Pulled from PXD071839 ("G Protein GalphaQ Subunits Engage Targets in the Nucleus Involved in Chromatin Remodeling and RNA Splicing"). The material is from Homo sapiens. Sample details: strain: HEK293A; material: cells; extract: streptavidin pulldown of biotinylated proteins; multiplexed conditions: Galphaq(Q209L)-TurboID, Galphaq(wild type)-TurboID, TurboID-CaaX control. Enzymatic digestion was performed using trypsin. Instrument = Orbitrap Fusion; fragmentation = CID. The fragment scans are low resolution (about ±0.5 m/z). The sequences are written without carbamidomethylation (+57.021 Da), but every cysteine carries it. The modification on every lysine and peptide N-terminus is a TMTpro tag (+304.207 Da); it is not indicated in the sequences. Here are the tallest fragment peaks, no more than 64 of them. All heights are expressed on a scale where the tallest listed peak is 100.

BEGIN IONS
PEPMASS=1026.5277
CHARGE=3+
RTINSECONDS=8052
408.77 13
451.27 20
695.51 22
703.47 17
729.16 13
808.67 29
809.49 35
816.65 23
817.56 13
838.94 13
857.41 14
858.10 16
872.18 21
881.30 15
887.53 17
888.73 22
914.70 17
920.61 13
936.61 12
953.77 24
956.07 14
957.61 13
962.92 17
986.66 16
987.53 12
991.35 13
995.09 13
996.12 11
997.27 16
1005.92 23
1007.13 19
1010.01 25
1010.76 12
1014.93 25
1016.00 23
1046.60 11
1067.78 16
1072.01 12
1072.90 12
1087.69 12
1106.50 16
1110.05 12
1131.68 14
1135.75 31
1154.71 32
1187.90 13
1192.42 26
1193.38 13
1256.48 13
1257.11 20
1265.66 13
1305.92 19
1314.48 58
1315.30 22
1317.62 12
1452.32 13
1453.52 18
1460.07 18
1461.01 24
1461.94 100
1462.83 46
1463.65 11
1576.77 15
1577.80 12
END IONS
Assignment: NNVAIAVTYNHDGSYSMQIEDK, probability 99%
Chemical formula: C121[13C]14H211N31[15N]4O44S; Error: +6.2 ppm; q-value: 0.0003; Taxon: Homo sapiens
Peak annotations:
y1+	451.27
y3+	695.51
y4+	808.67
y5+	936.61
y6+	1067.78
y7+	1154.71
y8+	1317.62
y10+	1461.94
y11+	1576.77
y12++	857.41
y13++	914.70
y15++	1046.60
y17++	1131.68
b4+	703.47
b5+	816.65
b7+	986.66
b8+	1087.69
b14++	881.30
b15++	962.92
b17++	1072.01
b18++	1135.75
b19++	1192.42
b20++	1257.11
b21++	1314.48
b14-H2O++	872.18
b15-H2O++	953.77
b16-H2O++	997.27
b6+ or y21+++	887.53
b5+ isotope	817.56
b7+ isotope	987.53
y10+ isotope	1462.83
y11+ isotope	1577.80